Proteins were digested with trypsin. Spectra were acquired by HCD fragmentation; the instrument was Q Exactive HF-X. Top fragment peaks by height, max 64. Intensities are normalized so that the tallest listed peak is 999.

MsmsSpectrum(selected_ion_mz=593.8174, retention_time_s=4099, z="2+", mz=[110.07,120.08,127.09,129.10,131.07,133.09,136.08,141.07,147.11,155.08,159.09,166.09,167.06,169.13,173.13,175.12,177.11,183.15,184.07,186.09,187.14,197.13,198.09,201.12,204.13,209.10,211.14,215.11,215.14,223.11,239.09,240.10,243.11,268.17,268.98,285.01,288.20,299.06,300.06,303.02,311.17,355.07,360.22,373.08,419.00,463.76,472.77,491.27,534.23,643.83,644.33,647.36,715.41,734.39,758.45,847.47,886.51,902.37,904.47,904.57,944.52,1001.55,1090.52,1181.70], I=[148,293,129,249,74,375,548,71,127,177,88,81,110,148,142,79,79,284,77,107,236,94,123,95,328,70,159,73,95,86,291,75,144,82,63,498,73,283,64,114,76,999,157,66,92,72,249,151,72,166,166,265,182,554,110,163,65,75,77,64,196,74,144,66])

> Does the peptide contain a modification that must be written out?
None.

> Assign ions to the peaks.
y1 +K 147.11
y2 +G 204.13
y4 +GV 360.22
y5 +M 491.27
y7 +GV 647.36
y8 +S 734.39
y9 +L 847.47
y10 +P 944.52
y10^2 472.77
y11 +G 1001.55
b3 +GGA 186.09
b4 +G 243.11
y1-H2O 129.10
y10-H2O^2 463.76
a4 215.11
int GPL 268.17

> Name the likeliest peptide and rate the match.
1) GGAGPLSGVMGVGK (prob. 99%)

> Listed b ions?
b3 and b4.